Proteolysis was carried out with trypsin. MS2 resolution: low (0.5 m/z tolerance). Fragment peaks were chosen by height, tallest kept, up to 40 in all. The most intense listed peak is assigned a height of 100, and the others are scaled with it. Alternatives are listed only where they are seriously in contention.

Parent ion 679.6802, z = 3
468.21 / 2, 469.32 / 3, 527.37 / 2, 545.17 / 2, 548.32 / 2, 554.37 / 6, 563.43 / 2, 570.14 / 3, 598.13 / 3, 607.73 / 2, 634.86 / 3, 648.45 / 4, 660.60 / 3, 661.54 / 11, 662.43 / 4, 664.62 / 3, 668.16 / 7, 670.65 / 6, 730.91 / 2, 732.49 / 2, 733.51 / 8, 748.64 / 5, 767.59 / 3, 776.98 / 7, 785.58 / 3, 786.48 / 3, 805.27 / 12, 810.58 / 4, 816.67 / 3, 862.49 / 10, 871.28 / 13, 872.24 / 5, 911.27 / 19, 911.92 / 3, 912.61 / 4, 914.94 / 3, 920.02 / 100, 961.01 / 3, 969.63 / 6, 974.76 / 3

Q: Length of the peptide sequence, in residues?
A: Residues: 19.

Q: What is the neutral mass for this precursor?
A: M = (m/z − 1.00728) × 3 = 2036.019 Da.

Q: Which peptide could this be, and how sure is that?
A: VVDNGSGIEAEDLGLVFHR(+10.01)
Estimated confidence: 0.99
Next best: none close

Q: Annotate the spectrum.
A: 469.32 y3, 648.45 y11²⁺, 733.51 y13²⁺, 776.98 y14²⁺, 805.27 y15²⁺, 862.49 y16²⁺, 871.28 b9, 872.24 b9 13C, 911.27 y17-H2O²⁺ or y17-NH3²⁺, 920.02 y17²⁺, 969.63 y18²⁺

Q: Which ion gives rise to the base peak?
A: m/z 920.02 corresponds to y17²⁺, i.e. the last 17 residues (DNGSGIEAEDLGLVFHR), charge 2+.

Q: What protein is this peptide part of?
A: DNA mismatch repair protein MutL (mutL, A6QGJ5), residues 57 to 75.